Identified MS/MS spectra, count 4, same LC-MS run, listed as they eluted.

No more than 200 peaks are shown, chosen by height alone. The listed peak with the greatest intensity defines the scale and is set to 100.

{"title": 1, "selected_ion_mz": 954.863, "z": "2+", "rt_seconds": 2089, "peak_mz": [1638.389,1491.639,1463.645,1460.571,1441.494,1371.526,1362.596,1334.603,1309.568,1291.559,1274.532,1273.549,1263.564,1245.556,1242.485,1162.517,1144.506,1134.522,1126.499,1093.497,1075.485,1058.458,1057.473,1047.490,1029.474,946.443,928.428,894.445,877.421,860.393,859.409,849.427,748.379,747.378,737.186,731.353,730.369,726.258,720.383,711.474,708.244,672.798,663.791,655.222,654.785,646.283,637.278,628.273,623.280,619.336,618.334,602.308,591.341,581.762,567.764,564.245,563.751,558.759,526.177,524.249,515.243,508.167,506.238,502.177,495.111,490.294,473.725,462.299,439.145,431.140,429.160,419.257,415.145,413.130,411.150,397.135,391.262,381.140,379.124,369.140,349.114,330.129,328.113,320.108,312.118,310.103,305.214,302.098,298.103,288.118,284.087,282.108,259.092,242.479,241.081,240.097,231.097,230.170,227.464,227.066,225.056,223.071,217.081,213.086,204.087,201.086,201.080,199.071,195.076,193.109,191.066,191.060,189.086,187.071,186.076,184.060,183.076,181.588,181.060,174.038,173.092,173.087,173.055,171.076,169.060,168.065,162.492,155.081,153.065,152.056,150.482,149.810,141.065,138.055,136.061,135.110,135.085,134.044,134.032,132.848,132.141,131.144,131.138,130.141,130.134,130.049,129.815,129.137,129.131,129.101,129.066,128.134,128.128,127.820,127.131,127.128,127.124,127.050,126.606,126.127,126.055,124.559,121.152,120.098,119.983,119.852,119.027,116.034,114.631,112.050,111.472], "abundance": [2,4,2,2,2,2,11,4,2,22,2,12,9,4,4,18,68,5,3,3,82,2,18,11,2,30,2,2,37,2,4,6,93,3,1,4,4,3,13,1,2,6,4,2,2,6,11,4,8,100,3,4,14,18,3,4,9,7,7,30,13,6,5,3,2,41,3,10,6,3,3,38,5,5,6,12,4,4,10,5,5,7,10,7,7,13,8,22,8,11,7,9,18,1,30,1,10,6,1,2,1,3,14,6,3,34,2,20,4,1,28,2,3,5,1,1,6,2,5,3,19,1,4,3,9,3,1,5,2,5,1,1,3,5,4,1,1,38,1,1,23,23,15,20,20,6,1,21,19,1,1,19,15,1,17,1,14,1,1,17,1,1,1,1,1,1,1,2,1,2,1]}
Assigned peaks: b3+ at 619.34, b4+ at 748.38, b7-H3PO4+ at 1075.49, b2+ at 490.29, b1+ at 419.26, b5+ at 877.42, int(AE) at 201.09, int(EE-H2O) at 241.08, b6-H3PO4+ at 946.44, y2+ at 191.07, reporter ion at 132.14, reporter ion at 131.14, b9-H3PO4+ at 1291.56, y3-H2O+ at 302.10, reporter ion at 129.14, reporter ion at 130.14, int(ES-H2O) at 199.07, reporter ion at 130.13, reporter ion at 128.13, reporter ion at 129.13, int(AE-CO) at 173.09, int(EE) at 259.09, b8-H3PO4+ at 1162.52, reporter ion at 126.13, reporter ion at 127.13, reporter ion at 128.13, reporter ion at 131.14, reporter ion at 127.12, int(ES) at 217.08, a3+ at 591.34, a4+ at 720.38, b10-H3PO4+ at 1362.60, int(SEA) at 288.12, a2+ at 462.30, int(EE-CO) at 231.10, int(EG-H2O) at 169.06, tag ion at 305.21, int(AEE-H2O) at 312.12, int(AEE) at 330.13, y3+ at 320.11, int(AE-H2O) at 183.08, a5+ at 849.43, int(EG) at 187.07, a1+ at 391.26, b11-H3PO4+ at 1491.64, b5-H2O+ at 859.41, b4-H2O+ at 730.37, y2-H2O+ at 173.06, b8-H2O+ at 1242.49, b4-NH3+ at 731.35, b3-NH3+ at 602.31, y4-H2O+ at 431.14, y5-H2O+ at 502.18, int(ES-CO) at 189.09, b5-NH3+ at 860.39, y1-H2O+ at 116.03, b9-H2O+ at 1371.53, b10+ at 1460.57, reporter ion at 127.13
Best hit: [+304.2071]-NAEEES[+79.9663]ESEAEEGD, probability 90%; else [+304.2071]-NAEEESES[+79.9663]EAEEGD, probability 5%
Localization is not certain.
Explained intensity: 65%
Species: Mus musculus
Neutral mass: 1907.711 Da

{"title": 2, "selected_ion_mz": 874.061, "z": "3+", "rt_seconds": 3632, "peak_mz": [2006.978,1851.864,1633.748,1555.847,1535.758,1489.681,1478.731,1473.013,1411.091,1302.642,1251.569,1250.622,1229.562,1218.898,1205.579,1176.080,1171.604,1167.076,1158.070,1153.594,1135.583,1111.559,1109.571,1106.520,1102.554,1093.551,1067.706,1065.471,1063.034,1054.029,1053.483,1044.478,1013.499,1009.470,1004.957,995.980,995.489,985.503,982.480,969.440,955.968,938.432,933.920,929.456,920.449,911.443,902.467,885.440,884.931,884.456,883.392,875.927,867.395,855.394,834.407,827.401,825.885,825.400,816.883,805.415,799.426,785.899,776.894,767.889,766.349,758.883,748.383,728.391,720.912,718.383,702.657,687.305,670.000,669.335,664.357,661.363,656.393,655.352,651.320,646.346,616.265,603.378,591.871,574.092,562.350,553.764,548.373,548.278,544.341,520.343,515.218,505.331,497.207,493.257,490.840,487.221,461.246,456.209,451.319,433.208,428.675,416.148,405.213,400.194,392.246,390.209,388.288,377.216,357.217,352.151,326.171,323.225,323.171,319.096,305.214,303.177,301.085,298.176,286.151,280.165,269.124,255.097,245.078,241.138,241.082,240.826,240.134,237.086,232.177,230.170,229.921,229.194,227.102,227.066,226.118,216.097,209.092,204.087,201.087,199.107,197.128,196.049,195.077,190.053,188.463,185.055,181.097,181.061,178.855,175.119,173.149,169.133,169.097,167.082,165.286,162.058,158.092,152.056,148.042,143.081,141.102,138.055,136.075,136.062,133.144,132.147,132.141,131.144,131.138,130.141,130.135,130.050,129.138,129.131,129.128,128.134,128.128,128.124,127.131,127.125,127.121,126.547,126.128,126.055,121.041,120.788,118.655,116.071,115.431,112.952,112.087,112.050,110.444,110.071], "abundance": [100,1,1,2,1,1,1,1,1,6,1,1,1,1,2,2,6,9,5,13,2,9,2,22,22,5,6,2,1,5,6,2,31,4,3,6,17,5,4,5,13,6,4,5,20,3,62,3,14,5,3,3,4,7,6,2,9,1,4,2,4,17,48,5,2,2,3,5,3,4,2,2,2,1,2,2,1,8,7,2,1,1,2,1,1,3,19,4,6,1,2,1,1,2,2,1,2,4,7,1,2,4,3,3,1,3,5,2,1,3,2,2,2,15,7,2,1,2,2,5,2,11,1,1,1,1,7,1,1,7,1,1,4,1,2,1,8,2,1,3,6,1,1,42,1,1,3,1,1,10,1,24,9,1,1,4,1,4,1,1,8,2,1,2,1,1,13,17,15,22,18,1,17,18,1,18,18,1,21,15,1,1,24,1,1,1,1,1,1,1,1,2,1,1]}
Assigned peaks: y9+ at 902.47, y16-H3PO4++ at 776.89, b1+ at 190.05, int(PV-CO) at 169.13, reporter ion at 126.13, y23-H3PO4++ at 1102.55, reporter ion at 130.14, reporter ion at 127.13, y19-H3PO4++ at 920.45, reporter ion at 130.14, reporter ion at 128.13, reporter ion at 129.13, reporter ion at 128.13, reporter ion at 129.14, reporter ion at 131.14, reporter ion at 131.14, reporter ion at 127.13, b2+ at 319.10, y18-H3PO4++ at 884.93, reporter ion at 132.14, y20-H3PO4++ at 955.97, y12-H3PO4+ at 1153.59, b2-CH4SO+ at 255.10, y1+ at 175.12, y24-H3PO4++ at 1167.08, y16++ at 825.89, int(PA) at 169.10, y13-H3PO4++ at 655.35, int(PA-CO) at 141.10, int(EP-H2O) at 209.09, int(PAA) at 240.13, b8+ at 855.39, y17-H3PO4++ at 834.41, y21++ at 1053.48, int(PV) at 197.13, y9-H2O+ at 884.46, y10-H3PO4+ at 985.50, y22-H3PO4++ at 1054.03, y19++ at 969.44, y7+ at 718.38, y5+ at 548.28, y16-H2O++ at 816.88, int(EP) at 227.10, a1+ at 162.06, int(PAATD) at 456.21, y18++ at 933.92, b3+ at 416.15, y18-H3PO4++ isotope at 885.44, y17++ at 883.39, b3-CH4SO+ at 352.15, y3+ at 390.21, int(GGER) at 400.19, y20++ at 1004.96, y15-H3PO4++ at 748.38, int(EP-CO) at 199.11, y21-H2O++ at 1044.48, int(EPV) at 326.17, y4+ at 461.25, b4+ at 515.22, y6+ at 661.36, y2+ at 303.18, y10-H2O+ at 1065.47, y2-NH3+ at 286.15, y8+ at 805.42, y10-H3PO4++ at 493.26, a8+ at 827.40, reporter ion at 129.13, y12+ at 1251.57, y1-NH3+ at 158.09, reporter ion at 127.12, b4-H2O+ at 497.21, b2-H2O+ at 301.09, int(SQ) at 216.10, reporter ion at 128.12, a4+ at 487.22, reporter ion at 132.15, int(PAA) isotope at 241.14, imm. R-NH3 at 112.09, int(AA) at 143.08, reporter ion at 133.14
Best hit: [+42.0106]-M[+15.9949]EPVPAATDGGERPAT[+79.9663]PSGLSASQR, probability 99%
Explained intensity: 61%
Species: Mus musculus
Neutral mass: 2619.161 Da

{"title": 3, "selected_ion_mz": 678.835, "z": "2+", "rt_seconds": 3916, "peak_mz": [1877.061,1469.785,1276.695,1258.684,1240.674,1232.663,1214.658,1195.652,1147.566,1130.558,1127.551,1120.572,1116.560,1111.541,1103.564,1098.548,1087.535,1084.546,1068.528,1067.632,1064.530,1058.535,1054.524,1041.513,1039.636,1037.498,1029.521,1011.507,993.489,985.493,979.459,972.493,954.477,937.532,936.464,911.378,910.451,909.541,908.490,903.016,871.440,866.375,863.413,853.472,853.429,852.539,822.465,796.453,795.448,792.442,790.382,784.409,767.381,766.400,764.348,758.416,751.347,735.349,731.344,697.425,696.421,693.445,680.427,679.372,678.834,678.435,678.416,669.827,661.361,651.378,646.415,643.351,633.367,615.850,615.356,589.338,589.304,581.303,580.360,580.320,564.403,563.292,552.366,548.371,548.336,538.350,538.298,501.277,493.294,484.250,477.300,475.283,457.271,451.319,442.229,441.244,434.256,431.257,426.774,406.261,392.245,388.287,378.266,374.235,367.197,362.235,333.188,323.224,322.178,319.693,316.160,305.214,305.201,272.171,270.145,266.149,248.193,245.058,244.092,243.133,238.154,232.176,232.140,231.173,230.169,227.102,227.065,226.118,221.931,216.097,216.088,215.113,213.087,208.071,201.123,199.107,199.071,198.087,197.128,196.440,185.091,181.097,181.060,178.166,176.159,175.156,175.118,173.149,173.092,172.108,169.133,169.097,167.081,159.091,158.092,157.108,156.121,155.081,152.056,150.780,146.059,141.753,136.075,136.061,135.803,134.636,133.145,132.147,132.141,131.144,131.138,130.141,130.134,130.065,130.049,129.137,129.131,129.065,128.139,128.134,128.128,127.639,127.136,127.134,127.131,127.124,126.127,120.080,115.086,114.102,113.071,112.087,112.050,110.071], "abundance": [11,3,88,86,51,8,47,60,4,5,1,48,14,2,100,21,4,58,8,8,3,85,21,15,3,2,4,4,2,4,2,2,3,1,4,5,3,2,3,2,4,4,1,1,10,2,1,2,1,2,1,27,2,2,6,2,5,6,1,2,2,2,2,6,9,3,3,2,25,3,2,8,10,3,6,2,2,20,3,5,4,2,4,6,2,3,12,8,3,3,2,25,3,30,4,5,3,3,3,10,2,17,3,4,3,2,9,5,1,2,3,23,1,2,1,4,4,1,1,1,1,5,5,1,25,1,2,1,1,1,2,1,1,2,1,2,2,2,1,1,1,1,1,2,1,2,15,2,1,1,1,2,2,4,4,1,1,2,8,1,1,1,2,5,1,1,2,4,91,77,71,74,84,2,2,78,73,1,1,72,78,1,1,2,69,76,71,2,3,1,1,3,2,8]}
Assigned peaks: reporter ion at 132.14, reporter ion at 130.13, reporter ion at 128.13, reporter ion at 129.14, reporter ion at 131.14, reporter ion at 127.12, reporter ion at 130.14, reporter ion at 129.13, reporter ion at 128.13, reporter ion at 126.13, reporter ion at 131.14, reporter ion at 127.13, y7+ at 784.41, b3-H3PO4+ at 661.36, b2-H3PO4+ at 475.28, tag ion at 305.21, y6-NH3+ at 581.30, y1+ at 175.12, b1+ at 406.26, y8-H3PO4+ at 853.43, precursor++ at 678.83, y3+ at 333.19, y5+ at 501.28, y6-H2O+ at 580.32, y2+ at 232.14, reporter ion at 132.15, y1-NH3+ at 158.09, imm. W at 159.09, a1+ at 378.27, imm. R-NH3 at 112.09, y3-NH3+ at 316.16, y5-NH3+ at 484.25, reporter ion at 133.15, reporter ion at 127.13, y7-NH3+ at 767.38, precursor-H2O++ at 669.83, y7-H2O+ at 766.40, b4-H3PO4+ at 758.42, reporter ion at 128.14, y2-NH3+ at 215.11, reporter ion at 127.14, y1-H2O+ at 157.11, a3+ at 731.34
Best hit: [+304.2071]-TS[+79.9663]WPPATGR, probability 85%
Explained intensity: 50%
Species: Mus musculus
Neutral mass: 1355.655 Da

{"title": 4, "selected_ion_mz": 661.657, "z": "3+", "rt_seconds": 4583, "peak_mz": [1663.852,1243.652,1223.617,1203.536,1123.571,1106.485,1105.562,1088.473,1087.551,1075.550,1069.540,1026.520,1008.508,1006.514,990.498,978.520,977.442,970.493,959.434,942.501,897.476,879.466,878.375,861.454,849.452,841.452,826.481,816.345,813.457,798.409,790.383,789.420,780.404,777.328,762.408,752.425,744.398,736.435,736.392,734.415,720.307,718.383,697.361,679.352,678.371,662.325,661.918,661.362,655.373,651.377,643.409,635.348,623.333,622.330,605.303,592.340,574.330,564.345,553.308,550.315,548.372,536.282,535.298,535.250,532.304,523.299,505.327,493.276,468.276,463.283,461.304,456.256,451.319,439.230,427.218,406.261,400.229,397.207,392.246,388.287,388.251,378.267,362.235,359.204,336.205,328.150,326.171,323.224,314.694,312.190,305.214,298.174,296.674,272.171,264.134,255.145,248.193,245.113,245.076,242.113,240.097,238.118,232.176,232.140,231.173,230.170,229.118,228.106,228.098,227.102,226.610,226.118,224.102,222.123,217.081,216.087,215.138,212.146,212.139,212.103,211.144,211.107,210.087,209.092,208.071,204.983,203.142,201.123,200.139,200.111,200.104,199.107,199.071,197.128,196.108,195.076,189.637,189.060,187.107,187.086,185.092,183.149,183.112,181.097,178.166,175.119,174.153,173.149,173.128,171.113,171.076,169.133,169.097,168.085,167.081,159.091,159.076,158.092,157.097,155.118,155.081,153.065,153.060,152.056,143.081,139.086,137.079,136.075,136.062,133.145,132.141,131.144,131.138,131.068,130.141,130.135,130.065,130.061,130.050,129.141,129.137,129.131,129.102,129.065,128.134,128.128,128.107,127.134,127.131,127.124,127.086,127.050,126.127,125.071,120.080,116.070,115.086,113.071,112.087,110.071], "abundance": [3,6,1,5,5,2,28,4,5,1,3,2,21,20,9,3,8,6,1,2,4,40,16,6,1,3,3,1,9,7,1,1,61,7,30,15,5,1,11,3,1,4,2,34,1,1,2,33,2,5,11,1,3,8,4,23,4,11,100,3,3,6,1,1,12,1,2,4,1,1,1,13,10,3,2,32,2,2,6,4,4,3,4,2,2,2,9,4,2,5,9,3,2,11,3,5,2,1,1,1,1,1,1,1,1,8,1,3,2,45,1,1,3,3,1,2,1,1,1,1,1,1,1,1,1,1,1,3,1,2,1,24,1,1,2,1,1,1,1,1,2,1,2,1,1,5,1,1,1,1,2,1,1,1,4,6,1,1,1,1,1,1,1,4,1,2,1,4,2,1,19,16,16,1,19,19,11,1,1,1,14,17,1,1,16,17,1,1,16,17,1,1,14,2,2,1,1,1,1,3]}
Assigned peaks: y5+ at 553.31, y8-H3PO4+ at 780.40, int(PE) at 227.10, y9-H3PO4+ at 879.47, y7-H3PO4+ at 679.35, b1+ at 406.26, b4-H2O+ at 762.41, y11-H3PO4+ at 1105.56, int(TP) at 199.11, b2+ at 592.34, y10-H3PO4+ at 1008.51, b6+ at 1006.51, reporter ion at 132.14, reporter ion at 130.14, reporter ion at 130.14, reporter ion at 127.12, reporter ion at 129.13, reporter ion at 128.13, reporter ion at 131.14, reporter ion at 131.14, reporter ion at 128.13, y8+ at 878.38, reporter ion at 127.13, reporter ion at 126.13, reporter ion at 129.14, y4+ at 456.26, a2+ at 564.35, y2+ at 272.17, int(PEV) at 326.17, tag ion at 305.21, y9+ at 977.44, y6-H3PO4+ at 622.33, y7+ at 777.33, y5-NH3+ at 536.28, imm. W at 159.09, a3+ at 651.38, y11+ at 1203.54, y1+ at 175.12, y2-NH3+ at 255.15, y10-H2O+ at 1088.47, b2-H2O+ at 574.33, int(PS-H2O) at 167.08, int(VT) at 201.12, int(PE) isotope at 228.11, a6+ at 978.52, a1+ at 378.27, y6-H3PO4+ isotope at 623.33, y4-NH3+ at 439.23, int(TPEV) at 427.22, y3+ at 359.20, y10+ at 1106.49, int(TPE) at 328.15, int(PS) at 185.09, int(VT-H2O) at 183.11, int(TP) isotope at 200.11, y5-H2O+ at 535.30, int(VT-CO) at 173.13, y6+ at 720.31, int(TP-CO) at 171.11, int(PS-CO) at 157.10, int(TG) at 159.08, y1-NH3+ at 158.09, int(PE-H2O) at 209.09, int(TP-H2O) at 181.10, y9-H2O+ at 959.43, int(EV) at 229.12, reporter ion at 133.15, reporter ion at 129.14, reporter ion at 127.13, int(EV-H2O) at 211.11, imm. R-NH3 at 112.09, int(PS-H2O) isotope at 168.09
Best hit: [+304.2071]-TWSTPEVTGS[+79.9663]PPSPR, probability 99%
Explained intensity: 71%
Species: Mus musculus
Neutral mass: 1981.949 Da

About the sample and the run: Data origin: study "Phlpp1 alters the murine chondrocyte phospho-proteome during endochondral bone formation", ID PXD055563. Derived from Mus musculus. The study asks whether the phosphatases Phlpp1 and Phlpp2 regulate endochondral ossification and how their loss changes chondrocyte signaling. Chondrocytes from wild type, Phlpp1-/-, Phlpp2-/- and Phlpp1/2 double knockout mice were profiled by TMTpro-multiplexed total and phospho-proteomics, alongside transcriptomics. Experimental condition: material: chondrocytes; extract: phosphopeptide enriched (Fe-NTA); fraction: 08. For digestion, trypsin was used. MS instrument: Orbitrap Fusion Lumos.